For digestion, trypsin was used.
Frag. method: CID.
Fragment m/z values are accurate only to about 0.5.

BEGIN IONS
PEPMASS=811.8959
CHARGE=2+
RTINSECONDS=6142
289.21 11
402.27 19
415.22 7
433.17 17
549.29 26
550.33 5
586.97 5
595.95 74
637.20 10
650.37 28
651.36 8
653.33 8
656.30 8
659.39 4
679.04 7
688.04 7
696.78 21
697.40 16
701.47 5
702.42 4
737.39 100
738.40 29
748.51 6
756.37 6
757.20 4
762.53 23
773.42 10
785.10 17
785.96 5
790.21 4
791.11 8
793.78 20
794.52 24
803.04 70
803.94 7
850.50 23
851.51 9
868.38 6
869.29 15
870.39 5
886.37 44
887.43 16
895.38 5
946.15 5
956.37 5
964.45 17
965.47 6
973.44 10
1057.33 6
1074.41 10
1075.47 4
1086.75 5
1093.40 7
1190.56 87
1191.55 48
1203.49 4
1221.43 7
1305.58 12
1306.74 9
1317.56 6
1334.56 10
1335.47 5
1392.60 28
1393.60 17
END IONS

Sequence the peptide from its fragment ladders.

The precursor is at m/z 811.8959, its charge is 2+, and its neutral mass is 1621.777 Da.

y ladder from the C-terminus, baseline water + proton = 19.018:
y2 289.21: +270.19 = a gap that could be N + R
y3 402.27: +113.06 = L/I
y4 549.29: +147.02 = F
y5 650.37: +101.08 = T
y6 737.39: +87.02 = S
y7 850.50: +113.11 = L/I
y8 964.45: +113.95 = N
y9 1093.40: +128.95 = E
y10 1190.56: +97.16 = P
y11 1305.58: +115.02 = D
y12 1392.60: +87.02 = S
From the end of the y ladder to the whole peptide (MH+): 230.18 = a gap that could be D + D, or E + T, or M + V

b series, read from the N-terminus, beginning at a proton (1.007):
b ion 433.17: +432.16 = an unresolved gap
b ion 659.39: +226.22 = a gap that could be E + P, or L/I + L/I
b ion 773.42: +114.03 = N
b ion 886.37: +112.95 = L/I
b ion 973.44: +87.07 = S
b ion 1074.41: +100.97 = T
b ion 1221.43: +147.02 = F
b ion 1334.56: +113.13 = L/I
Taking water and the last b ion from MH+ leaves 270.21 = a gap that could be N + R

Together the steps give (230.18 Da)SDPENLSTFL(270.19 Da), with each open stretch written as its mass. L = Leu or Ile.

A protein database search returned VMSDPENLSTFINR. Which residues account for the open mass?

230.18: VM, 230.109 by calculation
270.19: NR, 270.144 by calculation
Calculated mass 1621.777 Da; observed 1621.777 Da.

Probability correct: 99%
Assigned peaks: 289.21 y2 | 402.27 y3 | 415.22 b4-H2O | 433.17 b4 | 549.29 y4 | 550.33 y4 13C | 595.95 y10 2+ | 650.37 y5 | 651.36 y5 13C | 653.33 y11 2+ | 659.39 b6 | 696.78 y12 2+ | 737.39 y6 | 738.40 y6 13C | 756.37 b7-NH3 | 762.53 y13 2+ | 773.42 b7 | 803.04 parent-H2O 2+ | 850.50 y7 | 851.51 y7 13C | 868.38 b8-H2O | 869.29 b8-NH3 | 870.39 b8-NH3 13C | 886.37 b8 | 887.43 b8 13C | 956.37 b9-NH3 | 964.45 y8 | 965.47 y8 13C | 973.44 b9 | 1074.41 b10 | 1093.40 y9 | 1190.56 y10 | 1191.55 y10 13C | 1203.49 b11-H2O | 1221.43 b11 | 1305.58 y11 | 1306.74 y11 13C | 1317.56 b12-NH3 | 1334.56 b12 | 1335.47 b12 13C | 1392.60 y12 | 1393.60 y12 13C